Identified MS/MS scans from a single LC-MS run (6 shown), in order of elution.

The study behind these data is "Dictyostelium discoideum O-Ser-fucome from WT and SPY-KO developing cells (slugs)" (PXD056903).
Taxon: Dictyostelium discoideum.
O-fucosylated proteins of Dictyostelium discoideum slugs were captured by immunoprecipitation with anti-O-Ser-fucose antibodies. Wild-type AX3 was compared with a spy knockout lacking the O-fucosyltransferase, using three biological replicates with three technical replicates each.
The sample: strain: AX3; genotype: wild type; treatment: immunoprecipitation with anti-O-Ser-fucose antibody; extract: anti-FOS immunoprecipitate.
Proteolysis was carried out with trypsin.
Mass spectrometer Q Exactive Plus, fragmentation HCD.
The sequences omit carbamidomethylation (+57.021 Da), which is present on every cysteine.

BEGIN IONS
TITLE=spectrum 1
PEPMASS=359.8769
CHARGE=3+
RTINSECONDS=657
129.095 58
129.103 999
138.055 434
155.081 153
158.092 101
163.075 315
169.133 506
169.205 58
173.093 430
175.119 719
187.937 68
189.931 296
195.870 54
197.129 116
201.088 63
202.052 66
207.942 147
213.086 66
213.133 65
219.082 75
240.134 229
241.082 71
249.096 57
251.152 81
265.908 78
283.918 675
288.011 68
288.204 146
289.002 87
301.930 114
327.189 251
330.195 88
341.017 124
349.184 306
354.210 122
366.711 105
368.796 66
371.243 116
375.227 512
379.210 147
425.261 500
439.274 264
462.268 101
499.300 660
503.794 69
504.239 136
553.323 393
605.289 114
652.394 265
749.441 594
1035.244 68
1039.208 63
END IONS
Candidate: AEKPVQHLR
ID confidence: 99%
Also possible: none
Species: Dictyostelium discoideum; Residues the ladder does not order: none
Fragment annotation:
| m/z | ion |
|---|---|
| 175.119 | y1 +R |
| 288.204 | y2 +L |
| 425.261 | y3 +H |
| 213.133 | y3^2 |
| 553.323 | y4 +Q |
| 652.394 | y5 +V |
| 749.441 | y6 +P |
| 375.227 | y6^2 |
| 439.274 | y7^2 +K |
| 503.794 | y8^2 +E |
| 201.088 | b2 +AE |
| 327.189 | b6^2 |
| 158.092 | y1-NH3 |
| 366.711 | y6-NH3^2 |
| 173.093 | a2 |
| 379.210 | QHL internal |

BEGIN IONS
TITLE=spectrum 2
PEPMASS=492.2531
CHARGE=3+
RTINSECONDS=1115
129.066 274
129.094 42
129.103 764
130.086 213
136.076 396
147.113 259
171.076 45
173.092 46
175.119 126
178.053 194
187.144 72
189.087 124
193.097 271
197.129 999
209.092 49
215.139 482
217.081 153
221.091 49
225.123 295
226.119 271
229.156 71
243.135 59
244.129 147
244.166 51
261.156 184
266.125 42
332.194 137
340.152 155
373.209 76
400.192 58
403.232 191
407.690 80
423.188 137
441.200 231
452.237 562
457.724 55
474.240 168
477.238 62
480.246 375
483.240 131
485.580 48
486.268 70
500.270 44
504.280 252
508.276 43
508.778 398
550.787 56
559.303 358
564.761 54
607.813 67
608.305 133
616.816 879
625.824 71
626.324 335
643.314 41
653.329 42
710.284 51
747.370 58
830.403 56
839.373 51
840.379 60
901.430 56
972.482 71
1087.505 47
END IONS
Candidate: EIDTIRNETAANK
ID confidence: 99%
Also possible: none
Species: Dictyostelium discoideum; Residues the ladder does not order: E1-I2, N7-E8
Fragment annotation:
| m/z | ion |
|---|---|
| 147.113 | y1 +K |
| 261.156 | y2 +N |
| 332.194 | y3 +A |
| 403.232 | y4 +A |
| 504.280 | y5 +T |
| 747.370 | y7 +NE |
| 452.237 | y8^2 +R |
| 508.778 | y9^2 +I |
| 559.303 | y10^2 +T |
| 616.816 | y11^2 +D |
| 243.135 | b2 +EI |
| 607.813 | b11^2 |
| 129.103 | y1-H2O |
| 130.086 | y1-NH3 |
| 244.129 | y2-NH3 |
| 486.268 | y5-H2O |
| 500.270 | y9-NH3^2 |
| 550.787 | y10-NH3^2 |
| 608.305 | y11-NH3^2 |
| 225.123 | b2-H2O |
| 340.152 | b3-H2O |
| 441.200 | b4-H2O |
| 477.238 | b8-H2O^2 |
| 215.139 | a2 |
| 173.092 | TA internal |
| 189.087 | DT-CO internal |
| 217.081 | DT internal |
| 400.192 | RNE internal |

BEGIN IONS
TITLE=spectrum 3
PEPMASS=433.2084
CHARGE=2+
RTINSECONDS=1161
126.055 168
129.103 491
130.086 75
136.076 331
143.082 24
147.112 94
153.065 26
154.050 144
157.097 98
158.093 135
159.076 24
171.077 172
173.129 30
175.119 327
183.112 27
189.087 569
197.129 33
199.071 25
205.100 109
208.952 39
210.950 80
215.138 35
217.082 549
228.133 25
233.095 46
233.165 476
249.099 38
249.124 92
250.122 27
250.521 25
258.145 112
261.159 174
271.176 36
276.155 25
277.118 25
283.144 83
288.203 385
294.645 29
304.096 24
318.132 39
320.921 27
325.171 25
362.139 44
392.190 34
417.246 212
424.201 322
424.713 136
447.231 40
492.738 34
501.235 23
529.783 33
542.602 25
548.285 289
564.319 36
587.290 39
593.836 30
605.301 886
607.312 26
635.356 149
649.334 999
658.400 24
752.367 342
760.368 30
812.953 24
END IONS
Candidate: SETMEIR
ID confidence: 99%
Also possible: none
Species: Dictyostelium discoideum; Residues the ladder does not order: S1-E2
Fragment annotation:
| m/z | ion |
|---|---|
| 175.119 | y1 +R |
| 288.203 | y2 +I |
| 417.246 | y3 +E |
| 548.285 | y4 +M |
| 649.334 | y5 +T |
| 325.171 | y5^2 |
| 217.082 | b2 +SE |
| 318.132 | b3 +T |
| 158.093 | y1-NH3 |
| 271.176 | y2-NH3 |
| 760.368 | y6-H2O |
| 199.071 | b2-H2O |
| 189.087 | a2 |
| 424.201 | precursor-H2O^2 |
| 205.100 | TM-CO internal |
| 233.095 | TM internal |
| 362.139 | ETM internal |

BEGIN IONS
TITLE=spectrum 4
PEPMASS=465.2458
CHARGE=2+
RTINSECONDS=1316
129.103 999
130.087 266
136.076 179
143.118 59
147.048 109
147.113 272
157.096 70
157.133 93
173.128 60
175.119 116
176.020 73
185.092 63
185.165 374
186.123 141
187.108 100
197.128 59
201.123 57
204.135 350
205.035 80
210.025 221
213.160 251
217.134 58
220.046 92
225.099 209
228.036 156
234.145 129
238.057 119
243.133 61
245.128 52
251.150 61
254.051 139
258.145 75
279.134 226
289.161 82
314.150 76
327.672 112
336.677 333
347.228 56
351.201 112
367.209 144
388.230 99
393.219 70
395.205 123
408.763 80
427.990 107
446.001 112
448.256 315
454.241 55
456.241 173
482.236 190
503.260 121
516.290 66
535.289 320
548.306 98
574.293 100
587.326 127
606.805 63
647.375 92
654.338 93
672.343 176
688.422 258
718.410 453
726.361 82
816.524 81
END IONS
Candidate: SGLHSPFGK
ID confidence: 99%
Also possible: none
Species: Dictyostelium discoideum; Residues the ladder does not order: S1-G2
Fragment annotation:
| m/z | ion |
|---|---|
| 147.113 | y1 +K |
| 204.135 | y2 +G |
| 351.201 | y3 +F |
| 448.256 | y4 +P |
| 535.289 | y5 +S |
| 672.343 | y6 +H |
| 336.677 | y6^2 |
| 393.219 | y7^2 +L |
| 258.145 | b3 +SGL |
| 395.205 | b4 +H |
| 482.236 | b5 +S |
| 726.361 | b7 +PF |
| 129.103 | y1-H2O |
| 130.087 | y1-NH3 |
| 186.123 | y2-H2O |
| 187.108 | y2-NH3 |
| 654.338 | y6-H2O |
| 327.672 | y6-H2O^2 |
| 367.209 | a4 |
| 454.241 | a5 |
| 456.241 | precursor-H2O^2 |

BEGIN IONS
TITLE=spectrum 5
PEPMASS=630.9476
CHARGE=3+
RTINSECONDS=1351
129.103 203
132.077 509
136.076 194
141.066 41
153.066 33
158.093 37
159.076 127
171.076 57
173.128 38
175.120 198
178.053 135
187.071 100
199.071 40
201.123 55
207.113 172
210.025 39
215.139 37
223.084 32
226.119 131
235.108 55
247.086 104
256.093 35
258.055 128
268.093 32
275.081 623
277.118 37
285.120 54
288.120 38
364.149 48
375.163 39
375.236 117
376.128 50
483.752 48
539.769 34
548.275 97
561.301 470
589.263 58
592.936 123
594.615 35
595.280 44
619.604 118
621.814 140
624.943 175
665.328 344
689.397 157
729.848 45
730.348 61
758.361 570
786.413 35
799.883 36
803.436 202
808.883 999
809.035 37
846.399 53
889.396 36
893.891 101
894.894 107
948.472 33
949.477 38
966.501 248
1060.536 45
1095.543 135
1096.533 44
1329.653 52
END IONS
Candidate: NCTGESFEYNKGETVR
ID confidence: 99%
Also possible: none
Species: Dictyostelium discoideum; Residues the ladder does not order: G12-E13, T14-V15
Fragment annotation:
| m/z | ion |
|---|---|
| 175.120 | y1 +R |
| 375.236 | y3 +TV |
| 561.301 | y5 +GE |
| 689.397 | y6 +K |
| 803.436 | y7 +N |
| 966.501 | y8 +Y |
| 483.752 | y8^2 |
| 1095.543 | y9 +E |
| 548.275 | y9^2 |
| 621.814 | y10^2 +F |
| 1329.653 | y11 +S |
| 665.328 | y11^2 |
| 729.848 | y12^2 +E |
| 758.361 | y13^2 +G |
| 808.883 | y14^2 +T |
| 592.936 | y15^3 +C |
| 275.081 | b2 +NC |
| 376.128 | b3 +T |
| 158.093 | y1-NH3 |
| 786.413 | y7-NH3 |
| 949.477 | y8-NH3 |
| 539.769 | y9-NH3^2 |
| 799.883 | y14-H2O^2 |
| 258.055 | b2-NH3 |
| 247.086 | a2 |
| 624.943 | precursor-H2O^3 |
| 141.066 | TG-H2O internal |
| 159.076 | TG internal |
| 173.128 | TV-CO internal |
| 187.071 | GE internal |
| 201.123 | TV internal |
| 207.113 | SF-CO internal |
| 235.108 | SF internal |
| 277.118 | FE internal |
| 288.120 | TGE internal |
| 364.149 | ESF internal |
| 136.076 | Y immonium |
| 730.348 | y12^2 iso1 |

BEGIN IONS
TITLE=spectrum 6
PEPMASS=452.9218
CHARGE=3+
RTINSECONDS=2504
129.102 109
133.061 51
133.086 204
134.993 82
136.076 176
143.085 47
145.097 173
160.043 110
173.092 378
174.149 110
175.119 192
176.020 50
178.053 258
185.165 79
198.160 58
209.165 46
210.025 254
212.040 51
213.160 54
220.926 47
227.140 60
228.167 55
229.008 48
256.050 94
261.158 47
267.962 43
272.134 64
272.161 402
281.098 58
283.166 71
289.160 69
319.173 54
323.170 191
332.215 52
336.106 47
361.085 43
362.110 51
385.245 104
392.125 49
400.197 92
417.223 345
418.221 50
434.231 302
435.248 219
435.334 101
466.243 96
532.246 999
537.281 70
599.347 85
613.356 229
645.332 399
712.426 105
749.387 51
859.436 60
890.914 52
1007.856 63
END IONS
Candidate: TAVIIDVLDQNR
ID confidence: 99%
Also possible: none
Species: Dictyostelium discoideum; Residues the ladder does not order: T1-A2
Fragment annotation:
| m/z | ion |
|---|---|
| 175.119 | y1 +R |
| 289.160 | y2 +N |
| 417.223 | y3 +Q |
| 532.246 | y4 +D |
| 645.332 | y5 +L |
| 323.170 | y5^2 |
| 859.436 | y7 +DV |
| 173.092 | b2 +TA |
| 272.161 | b3 +V |
| 385.245 | b4 +I |
| 613.356 | b6 +ID |
| 712.426 | b7 +V |
| 272.134 | y2-NH3 |
| 400.197 | y3-NH3 |
| 145.097 | a2 |
| 185.165 | VI-CO internal |
| 213.160 | VI internal |